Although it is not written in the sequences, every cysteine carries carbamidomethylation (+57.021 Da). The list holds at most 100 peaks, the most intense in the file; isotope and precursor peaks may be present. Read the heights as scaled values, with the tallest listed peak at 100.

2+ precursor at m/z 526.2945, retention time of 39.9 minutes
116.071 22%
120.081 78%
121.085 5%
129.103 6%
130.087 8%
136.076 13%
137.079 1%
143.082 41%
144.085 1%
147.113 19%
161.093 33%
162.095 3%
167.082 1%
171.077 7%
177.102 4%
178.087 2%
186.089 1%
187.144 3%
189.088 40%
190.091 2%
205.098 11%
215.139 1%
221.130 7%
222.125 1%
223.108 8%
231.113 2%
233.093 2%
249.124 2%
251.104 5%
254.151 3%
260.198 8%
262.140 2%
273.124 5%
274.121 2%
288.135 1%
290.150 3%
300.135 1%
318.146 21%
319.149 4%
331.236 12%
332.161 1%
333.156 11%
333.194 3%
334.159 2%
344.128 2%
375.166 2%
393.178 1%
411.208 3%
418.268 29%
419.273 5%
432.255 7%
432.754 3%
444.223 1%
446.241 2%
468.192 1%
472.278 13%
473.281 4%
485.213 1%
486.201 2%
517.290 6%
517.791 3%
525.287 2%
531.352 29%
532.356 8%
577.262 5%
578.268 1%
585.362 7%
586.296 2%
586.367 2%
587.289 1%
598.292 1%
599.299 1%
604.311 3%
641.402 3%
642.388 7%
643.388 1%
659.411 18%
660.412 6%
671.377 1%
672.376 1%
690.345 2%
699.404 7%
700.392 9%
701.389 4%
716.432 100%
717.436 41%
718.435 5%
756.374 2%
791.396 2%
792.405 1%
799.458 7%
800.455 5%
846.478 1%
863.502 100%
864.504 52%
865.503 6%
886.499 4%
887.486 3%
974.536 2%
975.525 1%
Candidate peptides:
* STFGQLSALK (firm, 99%)
PTMs: none; Formula: C47H78N12O15; Calculated monoisotopic mass: 1050.5710 Da; Precursor error: +3.3 ppm; Matched intensity: 77%; Source protein: Leucine-rich repeat-containing protein 57 (LRRC57, Q8N9N7); Residues: 102-111; Organism: Homo sapiens; Observed mass: 1050.574 Da; Order not shown by the fragments: S1-T2
Peak labels:
mz,ion
120.081,F immonium
121.085,F immonium isotope
129.103,y1-H2O
130.087,y1-NH3
147.113,y1
161.093,a2
162.095,a2 isotope
171.077,b2-H2O
177.102,internal FG-CO
186.089,internal GQ
189.088,b2
190.091,b2 isotope
205.098,internal FG
221.130,internal TF-CO
231.113,internal TF-H2O
249.124,internal TF
260.198,y2
318.146,b3-H2O
319.149,b3-H2O isotope
331.236,y3
333.156,internal FGQ
334.159,internal FGQ isotope
375.166,b4-H2O
393.178,b4
418.268,y4
419.273,y4 isotope
432.255,y8++
432.754,y8++ isotope
446.241,internal FGQL
517.290,precursor-H2O++
517.791,precursor-H2O++ isotope
531.352,y5
532.356,y5 isotope
641.402,y6-H2O
642.388,y6-NH3
643.388,y6-NH3 isotope
659.411,y6
660.412,y6 isotope
699.404,y7-NH3
716.432,y7
717.436,y7 isotope
718.435,y7 2nd isotope
846.478,y8-NH3
863.502,y8
864.504,y8 isotope
865.503,y8 2nd isotope

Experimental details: Sample species: Homo sapiens. Fragmentation = HCD.